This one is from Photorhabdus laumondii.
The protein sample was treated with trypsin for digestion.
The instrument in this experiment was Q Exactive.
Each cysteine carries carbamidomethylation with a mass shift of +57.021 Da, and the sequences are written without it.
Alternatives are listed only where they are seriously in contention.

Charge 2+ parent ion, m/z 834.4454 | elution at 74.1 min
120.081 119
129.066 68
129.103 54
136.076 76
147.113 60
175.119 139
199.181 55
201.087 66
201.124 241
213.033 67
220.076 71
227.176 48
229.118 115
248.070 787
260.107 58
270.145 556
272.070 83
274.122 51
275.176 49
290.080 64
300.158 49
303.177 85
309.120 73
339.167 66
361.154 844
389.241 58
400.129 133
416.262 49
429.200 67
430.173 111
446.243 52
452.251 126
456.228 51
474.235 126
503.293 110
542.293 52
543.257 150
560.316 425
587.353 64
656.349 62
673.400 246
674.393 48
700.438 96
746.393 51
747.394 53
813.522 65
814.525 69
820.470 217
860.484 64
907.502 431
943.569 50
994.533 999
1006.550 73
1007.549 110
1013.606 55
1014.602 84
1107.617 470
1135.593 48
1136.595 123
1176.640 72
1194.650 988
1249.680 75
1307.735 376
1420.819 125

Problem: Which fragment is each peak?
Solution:
- 175.119: y1
- 303.177: y2
- 416.262: y3
- 503.293: y4
- 560.316: y5
- 673.400: y6
- 820.470: y7
- 907.502: y8
- 994.533: y9
- 1107.617: y10
- 1194.650: y11
- 1307.735: y12
- 1420.819: y13
- 248.070: b2
- 361.154: b3
- 474.235: b4
- 1176.640: y11-H2O
- 456.228: b4-H2O
- 543.257: b5-H2O
- 656.349: b6-H2O
- 220.076: a2
- 446.243: a4
- 199.181: int. LL-CO
- 201.124: int. LS
- 227.176: int. LL
- 274.122: int. CL
- 120.081: imm. F
- 674.393: y6 13C

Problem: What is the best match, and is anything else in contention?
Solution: SCLLSLSSFLGSIQR
Match confidence: 99%

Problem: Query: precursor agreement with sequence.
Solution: The computed m/z is 834.4429; the error is therefore +3.0 ppm.